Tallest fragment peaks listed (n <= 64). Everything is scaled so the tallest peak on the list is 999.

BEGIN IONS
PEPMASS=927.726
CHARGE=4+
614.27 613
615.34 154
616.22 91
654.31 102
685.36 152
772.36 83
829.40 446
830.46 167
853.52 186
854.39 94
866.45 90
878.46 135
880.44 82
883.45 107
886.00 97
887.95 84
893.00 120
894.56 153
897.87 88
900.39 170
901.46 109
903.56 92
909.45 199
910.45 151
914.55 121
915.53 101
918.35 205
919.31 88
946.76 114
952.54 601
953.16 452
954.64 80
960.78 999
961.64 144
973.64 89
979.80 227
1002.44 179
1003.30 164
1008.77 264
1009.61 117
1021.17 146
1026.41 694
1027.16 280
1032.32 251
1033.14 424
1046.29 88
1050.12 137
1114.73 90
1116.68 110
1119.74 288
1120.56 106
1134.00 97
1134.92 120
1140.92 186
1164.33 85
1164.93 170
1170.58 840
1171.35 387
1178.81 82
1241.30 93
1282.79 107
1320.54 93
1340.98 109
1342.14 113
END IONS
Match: AQPVKPMTPPPPSIPERPAVFPDTEQAGSAPEVNR (near certain)
PTMs: none; Molecular formula: C164H259N45O51S; Matched intensity: 39%; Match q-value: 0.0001; Neutral mass: 3706.875 Da
Interpreted peaks: y5 at 614.27 | y5 M+1 at 615.34 | y6 at 685.36 | y7 at 772.36 | y8 at 829.40 | y8 M+1 at 830.46 | b8 at 853.52 | b8 M+1 at 854.39 | y17++ at 894.56 | y9 at 900.39 | y9 M+1 at 901.46 | b27+++ or b18++ at 960.78 | y19++ at 1021.17 | b20++ at 1046.29 | b21++ at 1119.74 | y21++ at 1134.00 | y33+++ at 1170.58 | y24++ at 1282.79 | b25++ at 1340.98

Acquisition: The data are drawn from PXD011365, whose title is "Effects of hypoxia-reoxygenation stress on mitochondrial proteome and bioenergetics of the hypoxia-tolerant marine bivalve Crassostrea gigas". This sample is of Magallana gigas origin. Sample conditions: material: gill mitochondria; extract: phosphoprotein-enriched mitochondrial proteins. The protease here was trypsin. Fragment tolerance: 0.5 m/z.